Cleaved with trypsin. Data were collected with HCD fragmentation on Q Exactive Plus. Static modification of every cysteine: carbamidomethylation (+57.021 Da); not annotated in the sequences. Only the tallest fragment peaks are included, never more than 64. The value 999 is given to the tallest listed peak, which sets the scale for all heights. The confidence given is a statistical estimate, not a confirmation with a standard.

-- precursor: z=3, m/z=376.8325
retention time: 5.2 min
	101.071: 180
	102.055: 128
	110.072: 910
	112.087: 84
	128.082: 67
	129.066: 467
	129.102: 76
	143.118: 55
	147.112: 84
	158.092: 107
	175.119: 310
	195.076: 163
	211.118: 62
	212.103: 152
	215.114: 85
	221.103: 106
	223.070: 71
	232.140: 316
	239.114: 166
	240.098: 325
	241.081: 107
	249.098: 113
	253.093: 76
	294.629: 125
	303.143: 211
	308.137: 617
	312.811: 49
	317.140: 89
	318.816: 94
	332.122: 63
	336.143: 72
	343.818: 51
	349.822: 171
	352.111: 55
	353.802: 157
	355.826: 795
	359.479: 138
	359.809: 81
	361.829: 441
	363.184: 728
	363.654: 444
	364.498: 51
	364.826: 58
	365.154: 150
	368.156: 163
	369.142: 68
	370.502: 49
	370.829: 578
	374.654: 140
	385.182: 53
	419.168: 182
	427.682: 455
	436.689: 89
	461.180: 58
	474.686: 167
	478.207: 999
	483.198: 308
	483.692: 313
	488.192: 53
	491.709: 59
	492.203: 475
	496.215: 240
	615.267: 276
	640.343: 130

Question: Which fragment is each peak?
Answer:
175.119: y1 +R
232.140: y2 +G
363.184: y3 +M
478.207: y4 +D
615.267: y5 +H
308.137: y5^2+
436.689: y7^2+ +EQ
158.092: y1-NH3
215.114: y2-NH3
461.180: y4-NH3
363.654: y6-NH3^2+
427.682: y7-H2O^2+
491.709: y8-H2O^2+
492.203: y8-NH3^2+
239.114: b2-H2O
240.098: b2-NH3
368.156: b3-H2O
369.142: b3-NH3
496.215: b4-H2O
317.140: b5-H2O^2+
374.654: b6-H2O^2+
101.071: a1
370.829: parent-H2O^3+
253.093: internal HD
102.055: E immonium
110.072: H immonium
112.087: R-NH3 immonium

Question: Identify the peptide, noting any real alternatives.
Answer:
* QQEQHDMGR, probability 99%

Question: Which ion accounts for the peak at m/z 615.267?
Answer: That peak, m/z 615.267, is y5: the last 5 residues (HDMGR), charge 1+.

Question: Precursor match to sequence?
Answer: Calculated m/z 376.8332 implies an error of -1.9 ppm.